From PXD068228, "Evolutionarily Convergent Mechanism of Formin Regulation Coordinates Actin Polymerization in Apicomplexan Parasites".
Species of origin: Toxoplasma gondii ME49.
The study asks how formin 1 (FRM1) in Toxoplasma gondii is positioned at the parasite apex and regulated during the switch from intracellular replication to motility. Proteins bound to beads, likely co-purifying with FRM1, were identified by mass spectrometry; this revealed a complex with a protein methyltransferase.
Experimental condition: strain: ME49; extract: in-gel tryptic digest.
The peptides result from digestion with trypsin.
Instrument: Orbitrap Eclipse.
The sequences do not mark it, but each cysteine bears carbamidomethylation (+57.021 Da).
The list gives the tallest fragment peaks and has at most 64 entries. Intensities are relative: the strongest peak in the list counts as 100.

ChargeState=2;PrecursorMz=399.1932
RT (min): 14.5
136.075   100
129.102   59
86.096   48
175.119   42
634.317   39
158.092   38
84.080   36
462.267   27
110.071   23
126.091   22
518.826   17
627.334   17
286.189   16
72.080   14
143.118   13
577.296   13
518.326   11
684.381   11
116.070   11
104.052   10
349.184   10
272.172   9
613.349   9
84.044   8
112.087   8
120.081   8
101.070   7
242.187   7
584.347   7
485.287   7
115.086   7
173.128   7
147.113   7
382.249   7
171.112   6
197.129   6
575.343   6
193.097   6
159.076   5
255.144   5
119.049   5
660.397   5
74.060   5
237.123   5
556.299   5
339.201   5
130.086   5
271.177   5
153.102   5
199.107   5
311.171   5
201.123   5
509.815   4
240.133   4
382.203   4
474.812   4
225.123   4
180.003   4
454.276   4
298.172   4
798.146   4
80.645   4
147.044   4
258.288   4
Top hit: YGDLSSR
Est. probability: 99%
Modified residues: none
Molecular formula: C33H52N10O13
Calculated mass: 796.3715 Da
Protein: Signal recognition particle subunit SRP68 (TGME49_258070, S8F3W3)
Residues: 385-391
Protein's organism: Toxoplasma gondii
Residues the ladder does not order: none
Fragment matches: 175.12: y1 | 349.18: y3 | 462.27: y4 | 577.30: y5 | 634.32: y6 | 158.09: y1-NH3 | 193.10: a2 | 86.10: immonium L/I | 112.09: immonium R-NH3 | 136.08: immonium Y